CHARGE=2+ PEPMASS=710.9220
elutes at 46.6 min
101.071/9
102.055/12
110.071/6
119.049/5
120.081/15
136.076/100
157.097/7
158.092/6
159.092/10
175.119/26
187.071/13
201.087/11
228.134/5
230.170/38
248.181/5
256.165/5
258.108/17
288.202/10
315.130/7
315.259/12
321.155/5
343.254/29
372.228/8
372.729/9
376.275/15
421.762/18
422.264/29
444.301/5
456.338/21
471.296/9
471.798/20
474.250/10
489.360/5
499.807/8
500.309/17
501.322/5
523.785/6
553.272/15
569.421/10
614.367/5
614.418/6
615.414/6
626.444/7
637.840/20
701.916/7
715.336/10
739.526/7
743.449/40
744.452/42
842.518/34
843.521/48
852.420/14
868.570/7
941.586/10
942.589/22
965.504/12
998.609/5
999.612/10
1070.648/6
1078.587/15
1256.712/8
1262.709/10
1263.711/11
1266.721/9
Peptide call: [TMT6plex]-LLLGIEGASYR - confident, 99%
Modifications: a TMT 6/10/11-plex tag on the N-terminus; Calculated monoisotopic mass: 1419.8289 Da; Bonds covered: 7 of 10; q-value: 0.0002; Protein's organism: Oceanidesulfovibrio marinus; Stretches of unproven order: G7-Y10
Labelled peaks:
mz,ion
175.119,y1
553.272,y5
852.420,y8
965.504,y9
1078.587,y10
343.254,b1
456.338,b2
569.421,b3
626.444,b4
739.526,b5
868.570,b6
158.092,y1-NH3
321.155,y2-NH3
474.250,y9-H2O++
315.259,a1
701.916,precursor-H2O++
258.108,internal EGA
102.055,imm. E
136.076,imm. Y
230.170,whole tag

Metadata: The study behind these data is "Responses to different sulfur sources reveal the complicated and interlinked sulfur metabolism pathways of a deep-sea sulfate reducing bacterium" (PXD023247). This sample is of Oceanidesulfovibrio marinus origin. The sample: run type: fraction series; strain: CS1; material: cells. Proteins were proteolysed with trypsin. Precursors were fragmented using HCD; instrument: Q Exactive Plus.